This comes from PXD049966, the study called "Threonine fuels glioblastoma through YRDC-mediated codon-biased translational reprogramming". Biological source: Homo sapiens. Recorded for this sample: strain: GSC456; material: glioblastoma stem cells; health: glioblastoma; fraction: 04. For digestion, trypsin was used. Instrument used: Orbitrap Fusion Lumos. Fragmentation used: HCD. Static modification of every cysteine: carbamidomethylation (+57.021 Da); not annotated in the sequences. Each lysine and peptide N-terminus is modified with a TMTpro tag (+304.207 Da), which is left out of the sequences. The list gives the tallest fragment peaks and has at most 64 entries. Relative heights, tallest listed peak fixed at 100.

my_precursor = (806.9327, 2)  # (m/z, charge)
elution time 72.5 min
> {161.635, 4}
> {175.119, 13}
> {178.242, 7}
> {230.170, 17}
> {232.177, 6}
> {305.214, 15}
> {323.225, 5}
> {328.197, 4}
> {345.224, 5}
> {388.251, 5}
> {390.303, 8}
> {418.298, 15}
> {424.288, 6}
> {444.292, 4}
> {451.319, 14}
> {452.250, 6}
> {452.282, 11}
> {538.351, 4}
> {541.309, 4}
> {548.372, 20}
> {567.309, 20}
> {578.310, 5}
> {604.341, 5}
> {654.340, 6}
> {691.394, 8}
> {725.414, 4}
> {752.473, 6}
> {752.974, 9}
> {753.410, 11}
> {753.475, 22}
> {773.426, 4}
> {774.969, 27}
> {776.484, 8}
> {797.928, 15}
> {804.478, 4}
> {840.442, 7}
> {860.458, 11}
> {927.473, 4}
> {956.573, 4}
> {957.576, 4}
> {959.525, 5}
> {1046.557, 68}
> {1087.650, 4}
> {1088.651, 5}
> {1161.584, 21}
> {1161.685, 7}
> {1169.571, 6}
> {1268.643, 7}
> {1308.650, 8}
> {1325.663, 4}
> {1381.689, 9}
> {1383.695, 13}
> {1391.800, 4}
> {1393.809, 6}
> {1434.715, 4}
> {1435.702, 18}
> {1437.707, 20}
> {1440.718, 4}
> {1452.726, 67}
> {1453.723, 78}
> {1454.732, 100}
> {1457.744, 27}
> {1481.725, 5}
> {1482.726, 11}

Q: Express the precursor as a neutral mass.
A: 1611.851 Da = 2 × (m/z − 1.00728).

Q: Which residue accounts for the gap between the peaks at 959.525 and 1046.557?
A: The gap is 87.032, which matches serine (S), residue mass 87.032.

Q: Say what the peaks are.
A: 1046.557: y10 | 1161.584: y11 | 567.309: b2 | 305.214: intact tag | 797.928: prec-H2O²⁺ | 175.119: y1 | 860.458: y8 | 753.410: b4 | 452.282: b1 | 1268.643: b9 | 840.442: b5 | 424.288: a1 | 654.340: b3 | 1169.571: b8 | 959.525: y9 | 345.224: y3 | 328.197: y3-NH3 | 541.309: y5-NH3 | 1325.663: b10 | 444.292: y4 | 725.414: a4 | 773.426: y7 | 927.473: b6

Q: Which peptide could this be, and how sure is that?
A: FDSVSSQNVGLR [very high, 99%]